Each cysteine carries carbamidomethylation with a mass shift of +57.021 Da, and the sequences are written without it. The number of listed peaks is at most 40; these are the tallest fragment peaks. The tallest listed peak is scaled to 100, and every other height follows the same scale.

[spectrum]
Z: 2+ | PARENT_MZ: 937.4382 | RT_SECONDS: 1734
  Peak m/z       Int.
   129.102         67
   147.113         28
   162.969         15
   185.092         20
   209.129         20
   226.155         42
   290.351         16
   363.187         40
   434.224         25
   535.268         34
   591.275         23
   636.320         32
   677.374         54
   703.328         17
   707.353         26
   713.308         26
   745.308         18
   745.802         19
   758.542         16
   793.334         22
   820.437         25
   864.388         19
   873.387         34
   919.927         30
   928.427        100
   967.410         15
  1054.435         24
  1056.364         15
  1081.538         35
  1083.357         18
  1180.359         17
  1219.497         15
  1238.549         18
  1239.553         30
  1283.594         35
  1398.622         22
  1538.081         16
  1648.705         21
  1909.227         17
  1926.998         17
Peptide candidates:
1. KPSYDSDSSSLATTASEK [0.99]
Modifications: none
Mass error: +1.6 ppm
Explained intensity: 67%
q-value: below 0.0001
Order not fixed by the main ion series: S3-Y4, S6-D7, S16-E17
Fragment annotation:
y1 147.113
y3 363.187
y4 434.224
y5 535.268
y6 636.320
y7 707.353
y8 820.437
y11 1081.538
y13 1283.594
y14 1398.622
y16 1648.705
y17 2+ 873.387
b2 226.155
b5 591.275
b7 793.334
b9 967.410
b10 1054.435
b12 1238.549
b17 2+ 864.388
y1-H2O 129.102
b2-NH3 209.129
precursor-H2O 2+ 928.427
internal-PS 185.092

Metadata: Percoll-gradient chloroplasts from rosette leaves; lysis with PreOmics iST buffer, S-trap trypsin digestion; nanoLC (EASY-nLC 1200, Aurora 25 cm C18, 160 min gradient) on Q Exactive HF, positive ESI, data-dependent top-12 MS/MS; label-free quantification. The sample: organism: Arabidopsis thaliana; strain: Col-0; material: purified chloroplasts from rosette leaves; time: about 9 weeks after sowing; medium: potting mix, short day (10 h light); extract: PreOmics iST lysis, S-trap tryptic digest. The digesting enzyme was trypsin. MS instrument: Q Exactive HF | fragmentation: HCD.